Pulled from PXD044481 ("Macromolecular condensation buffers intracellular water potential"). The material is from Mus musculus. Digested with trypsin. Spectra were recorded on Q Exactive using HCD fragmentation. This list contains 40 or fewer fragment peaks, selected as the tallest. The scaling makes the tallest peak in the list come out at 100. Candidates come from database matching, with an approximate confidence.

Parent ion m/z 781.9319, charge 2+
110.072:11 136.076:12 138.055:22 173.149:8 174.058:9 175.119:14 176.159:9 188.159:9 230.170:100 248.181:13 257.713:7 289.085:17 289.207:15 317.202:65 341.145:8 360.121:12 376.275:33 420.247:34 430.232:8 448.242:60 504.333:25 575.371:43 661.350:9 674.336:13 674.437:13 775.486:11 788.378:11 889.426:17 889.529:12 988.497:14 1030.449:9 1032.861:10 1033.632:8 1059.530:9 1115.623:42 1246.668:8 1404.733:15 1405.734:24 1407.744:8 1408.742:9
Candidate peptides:
1. [+229.1629]-SMPENTVAQK[+229.1629], probability 0.99
Mods: a TMT 6/10/11-plex tag on the N-terminus and a TMT 6/10/11-plex tag on K10
Precursor mass error: -3.0 ppm
Share of listed intensity explained: 70%
Bonds covered: 8 of 9
Protein match: Myosin-10 (Myh10, Q61879)
Observed mass: 1561.849 Da
Cleavage: one end was not made by the enzyme
Stretches of unproven order: P3-E4
Ions assigned: 230.170 = intact tag, 289.207 = a1, 317.202 = b1, 341.145 = int. PEN, 376.275 = y1, 420.247 = a2, 430.232 = b2-H2O, 448.242 = b2, 504.333 = y2, 575.371 = y3, 674.336 = b4, 674.437 = y4, 775.486 = y5, 788.378 = b5, 889.426 = b6, 889.529 = y6, 988.497 = b7, 1059.530 = b8, 1115.623 = y8, 1246.668 = y9